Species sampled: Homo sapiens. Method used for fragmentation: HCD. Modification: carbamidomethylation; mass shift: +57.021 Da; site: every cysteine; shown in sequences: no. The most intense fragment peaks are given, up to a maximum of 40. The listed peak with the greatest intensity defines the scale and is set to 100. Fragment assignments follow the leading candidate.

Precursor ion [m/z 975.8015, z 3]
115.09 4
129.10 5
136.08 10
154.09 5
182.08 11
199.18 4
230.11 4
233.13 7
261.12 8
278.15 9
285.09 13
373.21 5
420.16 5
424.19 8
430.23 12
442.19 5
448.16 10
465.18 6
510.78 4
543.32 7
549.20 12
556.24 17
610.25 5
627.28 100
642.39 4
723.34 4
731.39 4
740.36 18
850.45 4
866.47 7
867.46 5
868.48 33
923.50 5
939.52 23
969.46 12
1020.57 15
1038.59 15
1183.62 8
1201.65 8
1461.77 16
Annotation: 373.21 y3+ | 430.23 y4+ | 543.32 y5+ | 642.39 y6+ | 868.48 y8+ | 939.52 y9+ | 1038.59 y10+ | 1201.65 y11+ | 1461.77 y13+ | 731.39 y13++ | 129.10 y1-H2O+ | 723.34 b7-H2O+ | 424.19 int(PYY) | 136.08 Imm-Y
Suggested sequence: TTSHNSLTTPCYTPYYVAPEVLGPEK [90%]
Chemical formula: C131H197N31O43S
Error: -2.6 ppm
Cleavages seen: 9 of 25
Protein: MAP kinase-activated protein kinase 2 (MAPKAPK2, P49137)
Taxon: Homo sapiens